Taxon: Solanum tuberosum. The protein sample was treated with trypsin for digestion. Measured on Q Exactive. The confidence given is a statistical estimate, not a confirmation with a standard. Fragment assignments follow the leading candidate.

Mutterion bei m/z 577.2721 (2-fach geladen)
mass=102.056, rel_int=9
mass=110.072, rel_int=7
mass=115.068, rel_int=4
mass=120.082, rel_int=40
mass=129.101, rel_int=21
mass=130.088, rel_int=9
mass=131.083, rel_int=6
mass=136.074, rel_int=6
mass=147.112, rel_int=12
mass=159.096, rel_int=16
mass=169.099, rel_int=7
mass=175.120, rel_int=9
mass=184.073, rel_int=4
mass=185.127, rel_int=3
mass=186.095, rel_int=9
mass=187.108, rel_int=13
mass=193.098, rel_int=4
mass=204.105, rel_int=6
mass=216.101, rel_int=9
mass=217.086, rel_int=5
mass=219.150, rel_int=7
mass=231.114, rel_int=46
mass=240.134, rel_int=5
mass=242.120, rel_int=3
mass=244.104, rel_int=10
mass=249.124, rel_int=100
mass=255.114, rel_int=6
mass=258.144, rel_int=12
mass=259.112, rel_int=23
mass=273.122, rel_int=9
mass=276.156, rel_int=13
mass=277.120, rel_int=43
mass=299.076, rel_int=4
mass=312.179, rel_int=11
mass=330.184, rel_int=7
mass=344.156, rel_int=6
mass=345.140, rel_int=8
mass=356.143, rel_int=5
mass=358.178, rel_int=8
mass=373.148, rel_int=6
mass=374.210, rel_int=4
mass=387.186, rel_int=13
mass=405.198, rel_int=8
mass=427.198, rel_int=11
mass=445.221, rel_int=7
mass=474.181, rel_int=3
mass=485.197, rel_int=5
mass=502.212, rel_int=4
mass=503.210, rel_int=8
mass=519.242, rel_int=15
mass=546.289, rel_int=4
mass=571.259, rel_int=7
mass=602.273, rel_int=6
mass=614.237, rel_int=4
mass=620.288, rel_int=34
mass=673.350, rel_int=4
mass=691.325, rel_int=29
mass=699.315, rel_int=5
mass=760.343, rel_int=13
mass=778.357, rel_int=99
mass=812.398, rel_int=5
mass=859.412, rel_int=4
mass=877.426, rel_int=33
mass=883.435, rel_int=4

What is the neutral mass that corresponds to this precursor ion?
First m/z − 1.00728, then × 2: 1152.530 Da.

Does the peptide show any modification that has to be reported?
Modifications to report: none.

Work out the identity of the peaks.
147.112 is y1 | 276.156 is y2 | 405.198 is y3 | 519.242 is y4 | 620.288 is y5 | 691.325 is y6 | 778.357 is y7 | 877.426 is y8 | 277.120 is b2 | 129.101 is y1-H2O | 130.088 is y1-NH3 | 258.144 is y2-H2O | 387.186 is y3-H2O | 502.212 is y4-NH3 | 602.273 is y5-H2O | 760.343 is y7-H2O | 859.412 is y8-H2O | 358.178 is b3-H2O | 102.056 is a1 | 249.124 is a2 | 169.099 is int(VS-H2O) | 187.108 is int(VS) | 345.140 is int(TNE) | 474.181 is int(TNEE) | 120.082 is F immonium

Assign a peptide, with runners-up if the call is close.
EFVSATNEEK
Probability correct: 99%
Alternatives: -

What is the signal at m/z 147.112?
Identity of m/z 147.112: y1 - the last residue (K), charge 1+.

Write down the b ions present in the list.
b2.